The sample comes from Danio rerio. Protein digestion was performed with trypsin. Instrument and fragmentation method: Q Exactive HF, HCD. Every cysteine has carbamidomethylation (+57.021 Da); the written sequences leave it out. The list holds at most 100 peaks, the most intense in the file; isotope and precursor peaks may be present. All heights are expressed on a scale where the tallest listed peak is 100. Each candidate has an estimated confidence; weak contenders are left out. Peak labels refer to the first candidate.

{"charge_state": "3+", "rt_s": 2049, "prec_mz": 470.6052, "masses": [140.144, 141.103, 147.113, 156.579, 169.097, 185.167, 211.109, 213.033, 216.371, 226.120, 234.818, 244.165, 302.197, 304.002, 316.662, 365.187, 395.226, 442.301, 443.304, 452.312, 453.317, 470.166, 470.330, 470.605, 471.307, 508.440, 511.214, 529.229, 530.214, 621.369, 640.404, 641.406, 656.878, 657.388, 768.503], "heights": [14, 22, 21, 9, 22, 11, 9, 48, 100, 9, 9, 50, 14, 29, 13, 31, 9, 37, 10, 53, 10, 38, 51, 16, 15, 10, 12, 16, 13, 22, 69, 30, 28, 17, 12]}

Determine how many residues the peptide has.
Peptide length = 14 residues.

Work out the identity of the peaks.
147.11 = y1 +K | 442.30 = y4 +PVV | 640.40 = y6 +PT | 768.50 = y7 +K | 621.37 = y12^2+ | 656.88 = y13^2+ +A | 169.10 = b2 +PA | 529.23 = b6 | 511.21 = b6-18 | 141.10 = a2 | 470.61 = prec^3+ | 443.30 = y4 isotope | 641.41 = y6 isotope

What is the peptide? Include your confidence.
1. PASASDLKPTPVVK: confident, 99%

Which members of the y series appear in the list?
y1, y4, y6, y7, y12 and y13.

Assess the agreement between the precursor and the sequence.
m/z calculated: 470.6048. Resulting error: +0.8 ppm.